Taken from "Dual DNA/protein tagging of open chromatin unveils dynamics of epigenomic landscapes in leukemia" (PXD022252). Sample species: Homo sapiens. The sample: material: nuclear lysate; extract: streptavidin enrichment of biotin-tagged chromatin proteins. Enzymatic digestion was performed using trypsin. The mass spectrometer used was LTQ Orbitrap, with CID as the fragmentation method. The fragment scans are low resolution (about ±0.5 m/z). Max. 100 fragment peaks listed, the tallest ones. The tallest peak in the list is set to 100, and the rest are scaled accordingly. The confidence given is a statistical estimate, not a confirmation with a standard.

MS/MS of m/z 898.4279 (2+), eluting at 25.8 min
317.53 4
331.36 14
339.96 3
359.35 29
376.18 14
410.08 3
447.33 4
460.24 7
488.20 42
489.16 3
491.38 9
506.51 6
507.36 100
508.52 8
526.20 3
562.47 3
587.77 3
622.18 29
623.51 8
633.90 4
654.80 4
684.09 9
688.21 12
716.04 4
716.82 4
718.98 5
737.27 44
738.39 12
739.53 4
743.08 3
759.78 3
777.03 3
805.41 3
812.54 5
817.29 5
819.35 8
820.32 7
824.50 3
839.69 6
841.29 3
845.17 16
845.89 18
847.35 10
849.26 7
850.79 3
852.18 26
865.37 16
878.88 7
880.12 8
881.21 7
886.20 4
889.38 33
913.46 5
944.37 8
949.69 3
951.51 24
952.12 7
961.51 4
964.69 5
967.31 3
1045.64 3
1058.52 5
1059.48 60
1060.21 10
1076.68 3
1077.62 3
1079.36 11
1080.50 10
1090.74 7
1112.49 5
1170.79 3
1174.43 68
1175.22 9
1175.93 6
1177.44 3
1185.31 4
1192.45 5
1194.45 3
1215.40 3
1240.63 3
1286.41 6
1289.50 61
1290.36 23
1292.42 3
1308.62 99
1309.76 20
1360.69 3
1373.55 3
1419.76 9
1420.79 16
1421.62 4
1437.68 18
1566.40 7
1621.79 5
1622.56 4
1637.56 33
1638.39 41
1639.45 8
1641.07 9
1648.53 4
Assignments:
331.36	a1
359.35	b1 or y1-NH3
376.18	y1
460.24	a2
488.20	b2
489.16	b2 isotope
507.36	y2
508.52	y2 isotope
622.18	y3
654.80	y9(2+)
688.21	a4
737.27	y4
738.39	y4 isotope
845.17	b5
852.18	y5
889.38	p-H2O(2+)
944.37	b6
951.51	y6
1059.48	b7
1174.43	b8
1194.45	y8-NH3
1289.50	b9
1290.36	b9 isotope
1308.62	y9
1309.76	y9 isotope
1437.68	y10
Best match: [TMT6plex]-EEPMEVDDDMK[TMT6plex]
How sure: 99%
Could also be: none
Modified residues: a TMT 6/10/11-plex tag on the N-terminus and a TMT 6/10/11-plex tag on K11; Molecular formula: C69[13C]8H124N14[15N]2O28S2; Intensity explained: 62%; Source protein: Nucleosome-remodeling factor subunit BPTF (BPTF, Q12830); Order not fixed by the main ion series: P3-E5